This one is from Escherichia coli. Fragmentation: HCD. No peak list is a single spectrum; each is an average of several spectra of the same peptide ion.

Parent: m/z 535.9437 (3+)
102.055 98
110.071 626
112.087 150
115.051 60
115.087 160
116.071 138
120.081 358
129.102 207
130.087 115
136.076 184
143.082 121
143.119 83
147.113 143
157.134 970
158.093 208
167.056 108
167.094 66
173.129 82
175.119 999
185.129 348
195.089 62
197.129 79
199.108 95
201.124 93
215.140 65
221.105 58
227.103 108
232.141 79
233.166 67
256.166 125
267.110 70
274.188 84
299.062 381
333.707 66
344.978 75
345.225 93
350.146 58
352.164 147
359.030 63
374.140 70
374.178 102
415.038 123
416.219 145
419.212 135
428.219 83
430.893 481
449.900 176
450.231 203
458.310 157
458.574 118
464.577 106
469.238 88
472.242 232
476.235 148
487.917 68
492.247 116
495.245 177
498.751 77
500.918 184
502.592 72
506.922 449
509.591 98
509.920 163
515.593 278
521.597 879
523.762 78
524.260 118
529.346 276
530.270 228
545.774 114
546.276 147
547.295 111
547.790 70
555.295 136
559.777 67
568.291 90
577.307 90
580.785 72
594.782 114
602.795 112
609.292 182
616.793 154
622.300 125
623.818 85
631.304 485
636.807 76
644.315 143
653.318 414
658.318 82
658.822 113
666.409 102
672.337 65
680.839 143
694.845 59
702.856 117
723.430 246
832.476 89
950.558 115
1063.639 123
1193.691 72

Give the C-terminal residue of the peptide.
Arginine [R].

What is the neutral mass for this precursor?
Neutral mass: 1604.809 Da; formula: (m/z − 1.00728) × 3.

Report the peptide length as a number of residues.
A total of 14 residues.

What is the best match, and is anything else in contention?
{"EM(ox)HELNIGHAIIGR": "98%"}

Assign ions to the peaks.
y(1) = 175.119, imm(H) = 110.071, b(11)^2 = 631.304, y(5) = 529.346, y(7) = 723.430, precursor-NH3^3 = 530.270, y(1)-NH3 = 158.093, y(4) = 458.310, imm(R-NH3) = 112.087, b(11)-H2O^2 = 622.300, y(10) = 1063.639, y(9) = 950.558, y(6) = 666.409, a(1) = 102.055, y(3) = 345.225, y(2) = 232.141, y(6)^2 = 333.707, b(3)-CH4SO = 350.146

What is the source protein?
Pyridoxine 5'-phosphate synthase (pdxJ, P0A794), residues 208 to 221.